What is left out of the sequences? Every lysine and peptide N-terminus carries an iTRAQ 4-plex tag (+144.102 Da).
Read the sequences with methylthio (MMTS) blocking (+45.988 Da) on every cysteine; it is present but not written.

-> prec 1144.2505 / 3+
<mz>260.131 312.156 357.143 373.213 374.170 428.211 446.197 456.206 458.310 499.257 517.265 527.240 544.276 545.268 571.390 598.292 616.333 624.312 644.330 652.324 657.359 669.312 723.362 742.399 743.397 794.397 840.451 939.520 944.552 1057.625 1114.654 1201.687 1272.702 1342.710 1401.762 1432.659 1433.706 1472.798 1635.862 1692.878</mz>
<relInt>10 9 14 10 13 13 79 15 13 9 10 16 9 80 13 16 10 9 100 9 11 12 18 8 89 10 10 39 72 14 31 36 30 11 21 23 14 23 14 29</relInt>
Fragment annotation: 458.310 [y4], 571.390 [y5 +L], 944.552 [y8 +PFE], 1057.625 [y9 +L], 1114.654 [y10 +G], 1201.687 [y11 +S], 1401.762 [y13 +EA], 1472.798 [y14 +A], 1635.862 [y15 +Y], 1692.878 [y16 +G], 260.131 [b1 +D], 446.197 [b3 +AD], 545.268 [b4 +V], 644.330 [b5 +V], 743.397 [b6 +V], 840.451 [b7 +P], 939.520 [b8 +V], 374.170 [int. PFE], 456.206 [int. PDSGV], 527.240 [int. PDSGVA], 544.276 [int. PFELG], 657.359 [int. PFELGL]
Peptide candidates:
1) DADVVVPVPDSGVAAAMGYAEASGLPFELGLIR (confidence 99%)
Modifications: only the fixed ones
Molecular formula: C151[13C]3H244N37[15N]O48S
Precursor error: -9.2 ppm
Intensity explained: 76%
Cleavages seen: 17 of 32
Protein's organism: Acidithiobacillus ferrooxidans
Order not shown by the fragments: A2-D3, P9-M17, E21-A22, P26-E28, G30-R33

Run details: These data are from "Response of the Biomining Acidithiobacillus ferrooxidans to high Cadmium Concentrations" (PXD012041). The material is from Acidithiobacillus ferrooxidans ATCC 53993. Sample details: strain: ATCC 53993; material: cells; itraq mix: control (114), adapted to 100 mM CdSO4 (115), 60 min shock in 75 mM CdSO4 (116). The proteins had been digested by trypsin. Data acquired on TripleTOF 5600.